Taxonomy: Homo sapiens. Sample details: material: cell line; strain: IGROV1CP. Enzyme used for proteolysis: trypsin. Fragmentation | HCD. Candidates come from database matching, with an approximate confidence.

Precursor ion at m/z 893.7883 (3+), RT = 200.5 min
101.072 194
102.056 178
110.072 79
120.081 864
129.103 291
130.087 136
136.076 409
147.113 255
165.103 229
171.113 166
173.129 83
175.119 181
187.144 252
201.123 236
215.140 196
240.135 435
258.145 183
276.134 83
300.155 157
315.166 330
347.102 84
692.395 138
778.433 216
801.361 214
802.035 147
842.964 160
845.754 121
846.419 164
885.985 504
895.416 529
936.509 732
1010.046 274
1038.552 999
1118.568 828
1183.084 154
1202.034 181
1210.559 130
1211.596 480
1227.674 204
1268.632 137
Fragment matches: y1 +R at 175.119, y12 at 1227.674, y13^2+ +R at 692.395, y15^2+ +TA at 778.433, y17^2+ +SQ at 885.985, y18^2+ +T at 936.509, y19^2+ +F at 1010.046, y20^2+ +G at 1038.552, y21^2+ +C(cam) at 1118.568, y22^2+ +E at 1183.084, y23^2+ +G at 1211.596, b2 +(carb)-TL at 258.145, b3 +G at 315.166, b2-18 at 240.135, internal LG at 171.113, internal TV-28 at 173.129, internal TV at 201.123, internal LGE at 300.155, internal GEC(cam) at 347.102, imm(Q) at 101.072, imm(E) at 102.056, imm(F) at 120.081
Suggested sequence: (carb)-TLGEC(cam)GFTSQTARPQAPATVGLAFR (probable)
Modified residues: carbamylation on the N-terminus and carbamidomethylation on C5
Formula: C115H183N35O37S
Monoisotopic mass: 2678.3235 Da
Bond coverage: 11 of 24
Organism: Homo sapiens
Neutral mass: 2678.343 Da